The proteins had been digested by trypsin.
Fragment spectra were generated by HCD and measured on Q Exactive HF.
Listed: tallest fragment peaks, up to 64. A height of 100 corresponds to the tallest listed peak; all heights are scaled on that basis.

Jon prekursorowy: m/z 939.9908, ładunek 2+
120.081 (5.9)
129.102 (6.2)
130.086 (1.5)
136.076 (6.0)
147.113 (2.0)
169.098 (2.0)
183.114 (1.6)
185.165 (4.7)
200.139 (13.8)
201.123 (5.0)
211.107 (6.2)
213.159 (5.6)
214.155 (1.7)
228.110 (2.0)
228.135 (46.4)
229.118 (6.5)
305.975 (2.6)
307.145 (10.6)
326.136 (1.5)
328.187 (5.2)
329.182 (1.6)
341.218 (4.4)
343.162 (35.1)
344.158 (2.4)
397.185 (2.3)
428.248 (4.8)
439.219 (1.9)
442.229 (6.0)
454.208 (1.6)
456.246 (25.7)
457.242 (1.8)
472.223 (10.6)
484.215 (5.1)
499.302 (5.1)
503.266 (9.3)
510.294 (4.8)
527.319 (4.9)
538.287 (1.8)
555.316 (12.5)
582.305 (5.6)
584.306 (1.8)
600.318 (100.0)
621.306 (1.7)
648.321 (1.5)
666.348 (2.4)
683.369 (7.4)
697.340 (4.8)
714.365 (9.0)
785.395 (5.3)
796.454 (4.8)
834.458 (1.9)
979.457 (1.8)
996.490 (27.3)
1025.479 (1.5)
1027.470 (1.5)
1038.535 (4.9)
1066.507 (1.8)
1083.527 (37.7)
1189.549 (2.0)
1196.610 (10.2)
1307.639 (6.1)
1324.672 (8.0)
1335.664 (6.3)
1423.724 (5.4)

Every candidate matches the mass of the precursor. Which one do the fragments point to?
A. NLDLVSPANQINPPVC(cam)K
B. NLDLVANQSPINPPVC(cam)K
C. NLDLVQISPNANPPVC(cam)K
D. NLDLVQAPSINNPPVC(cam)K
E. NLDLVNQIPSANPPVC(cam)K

C; NLDLVQISPNANPPVC(cam)K.

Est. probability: 0.99
Matched peaks:
y5 600.318
b2 228.135
y10 1083.527
b3 343.162
y9 996.490
b4 456.246
a2 200.139
b5 555.316
y2 307.145
y11 1196.610
y4 503.266
y6 714.365
y12 1324.672
b6 683.369
int. LD 229.118
y1-H2O 129.102
b2-NH3 211.107
y12-NH3 1307.639
int. LV 213.159
y7 785.395
int. DLV 328.187
int. IS 201.123
a5 527.319
a4 428.248
y6-NH3 697.340
b7 796.454
int. LV-CO 185.165
int. LVQ 341.218
b6-NH3 666.348
int. PNAN 397.185
y1 147.113
b4-NH3 439.219
b5-NH3 538.287
y10-NH3 1066.507
int. QIS 329.182
int. IS-H2O 183.114
b3-NH3 326.136
y1-NH3 130.086